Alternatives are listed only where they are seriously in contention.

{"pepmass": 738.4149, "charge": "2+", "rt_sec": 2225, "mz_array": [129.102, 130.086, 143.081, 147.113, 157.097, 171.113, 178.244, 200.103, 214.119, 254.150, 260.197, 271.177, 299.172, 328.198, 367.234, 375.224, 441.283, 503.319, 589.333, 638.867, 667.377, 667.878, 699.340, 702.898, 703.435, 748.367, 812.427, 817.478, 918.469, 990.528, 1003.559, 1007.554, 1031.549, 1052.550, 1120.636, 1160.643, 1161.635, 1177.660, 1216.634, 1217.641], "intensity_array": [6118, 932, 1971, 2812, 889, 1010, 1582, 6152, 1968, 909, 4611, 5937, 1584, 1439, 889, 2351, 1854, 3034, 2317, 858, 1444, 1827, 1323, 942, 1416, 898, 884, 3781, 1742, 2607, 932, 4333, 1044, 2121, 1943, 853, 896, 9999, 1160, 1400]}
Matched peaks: 129.102 -> y1-H2O+; 130.086 -> y1-NH3+; 143.081 -> b2+; 147.113 -> y1+; 157.097 -> GV internal; 171.113 -> GL internal; 200.103 -> b3+; 214.119 -> GVG internal; 260.197 -> y2+; 271.177 -> a4+; 299.172 -> b4+; 375.224 -> y3+; 503.319 -> y4+; 589.333 -> y10++; 638.867 -> y11++; 667.377 -> y12++; 667.878 -> y12++ isotope; 702.898 -> y13++; 703.435 -> y6+; 817.478 -> y7+; 990.528 -> y8-NH3+; 1007.554 -> y8+; 1120.636 -> y9+; 1177.660 -> y10+; 1216.634 -> b12+; 1217.641 -> b12+ isotope
Putative peptide: AAGVGLW[+3.9949]NSIKDLK [45%]; else AAGVGIW[+3.9949]NSIKDLK [45%]
The I/L forms fit the peaks equally well.

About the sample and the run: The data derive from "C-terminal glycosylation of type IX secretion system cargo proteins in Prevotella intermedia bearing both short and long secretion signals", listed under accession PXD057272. Origin (species): Prevotella intermedia ATCC 25611 = DSM 20706. Protease: trypsin. The mass spectrometer used for acquisition was Orbitrap Fusion Lumos.